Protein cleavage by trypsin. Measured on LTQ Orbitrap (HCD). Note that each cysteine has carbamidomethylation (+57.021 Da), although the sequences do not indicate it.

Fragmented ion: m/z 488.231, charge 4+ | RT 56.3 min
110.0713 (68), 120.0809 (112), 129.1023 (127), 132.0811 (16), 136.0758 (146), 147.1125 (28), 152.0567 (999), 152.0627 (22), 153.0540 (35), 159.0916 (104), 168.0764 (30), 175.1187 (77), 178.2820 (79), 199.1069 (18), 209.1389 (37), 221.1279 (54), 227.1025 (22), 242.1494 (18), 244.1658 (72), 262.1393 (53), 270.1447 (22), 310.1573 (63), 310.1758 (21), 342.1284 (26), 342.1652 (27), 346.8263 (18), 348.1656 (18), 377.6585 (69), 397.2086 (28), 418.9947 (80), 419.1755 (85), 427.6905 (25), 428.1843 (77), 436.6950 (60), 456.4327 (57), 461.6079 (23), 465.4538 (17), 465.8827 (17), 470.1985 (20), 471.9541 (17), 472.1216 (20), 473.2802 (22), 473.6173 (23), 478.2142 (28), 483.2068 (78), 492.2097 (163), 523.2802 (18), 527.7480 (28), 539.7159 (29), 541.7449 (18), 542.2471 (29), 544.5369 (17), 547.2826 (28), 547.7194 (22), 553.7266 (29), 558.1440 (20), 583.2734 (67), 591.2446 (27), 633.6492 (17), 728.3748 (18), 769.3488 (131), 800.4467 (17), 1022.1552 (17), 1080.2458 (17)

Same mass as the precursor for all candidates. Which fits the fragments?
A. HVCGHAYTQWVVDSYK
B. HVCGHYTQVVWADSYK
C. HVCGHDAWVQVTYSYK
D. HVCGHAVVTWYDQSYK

B, i.e. HVCGHYTQVVWADSYK. Tally of matched b and y ions: 5 for A, 11 for B, 5 for C and 5 for D.

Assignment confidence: high
Fragment annotation: 147.1125 -> y1, 310.1758 -> y2, 397.2086 -> y3, 199.1069 -> y3^2, 583.2734 -> y5, 769.3488 -> y6, 591.2446 -> b5, 377.6585 -> b6^2, 428.1843 -> b7^2, 492.2097 -> b8^2, 541.7449 -> b9^2, 129.1023 -> y1-H2O, 419.1755 -> b7-H2O^2, 483.2068 -> b8-H2O^2, 209.1389 -> a2, 110.0713 -> immonium H, 136.0758 -> immonium Y, 159.0916 -> immonium W